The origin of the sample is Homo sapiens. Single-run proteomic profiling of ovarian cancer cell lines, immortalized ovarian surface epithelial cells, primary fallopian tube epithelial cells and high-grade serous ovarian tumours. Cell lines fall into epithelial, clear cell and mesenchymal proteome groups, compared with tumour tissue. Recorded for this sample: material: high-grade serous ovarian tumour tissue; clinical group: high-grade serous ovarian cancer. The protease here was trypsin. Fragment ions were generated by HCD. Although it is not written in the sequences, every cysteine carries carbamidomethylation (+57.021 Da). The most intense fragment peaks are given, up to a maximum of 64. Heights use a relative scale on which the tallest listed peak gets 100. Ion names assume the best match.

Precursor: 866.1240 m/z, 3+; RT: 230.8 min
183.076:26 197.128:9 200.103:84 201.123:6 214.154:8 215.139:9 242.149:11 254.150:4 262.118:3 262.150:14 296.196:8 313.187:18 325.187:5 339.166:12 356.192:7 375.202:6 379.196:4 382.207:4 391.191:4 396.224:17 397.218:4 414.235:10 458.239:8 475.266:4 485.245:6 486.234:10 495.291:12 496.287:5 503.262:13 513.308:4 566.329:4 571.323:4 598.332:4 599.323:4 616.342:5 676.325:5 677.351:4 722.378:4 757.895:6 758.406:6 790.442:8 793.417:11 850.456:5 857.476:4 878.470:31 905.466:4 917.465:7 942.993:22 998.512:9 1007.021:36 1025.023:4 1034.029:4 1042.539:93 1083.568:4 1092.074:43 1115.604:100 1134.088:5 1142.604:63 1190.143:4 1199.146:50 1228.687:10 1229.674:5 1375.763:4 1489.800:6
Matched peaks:
262.150,y2 +SR
391.191,y3 +E
676.325,y6 +GVE
917.465,y8 +LQ
722.378,y12++
757.895,y13++ +A
793.417,y14++ +A
878.470,y16++ +GL
942.993,y17++ +E
1007.021,y18++ +Q
1042.539,y19++ +A
1092.074,y20++ +V
1142.604,y21++ +T
1199.146,y22++ +L
200.103,b2 +AQ
313.187,b3 +L
414.235,b4 +T
513.308,b5 +V
998.512,y18-NH3++
1034.029,y19-NH3++
1083.568,y20-NH3++
1134.088,y21-NH3++
1190.143,y22-H2O++
183.076,b2-NH3
396.224,b4-H2O
495.291,b5-H2O
566.329,b6-H2O
197.128,int LT-H2O
201.123,int TV
214.154,int QL-CO
215.139,int LT
242.149,int QL
Matches:
1. AQLTVAQEGLAALRQELQGVEESR 99%
Modifications: none; Mass error: -4.4 ppm; From protein: Ciliary rootlet coiled-coil protein 2 (CROCC2, H7BZ55); Protein positions: 1035-1058; Species: Homo sapiens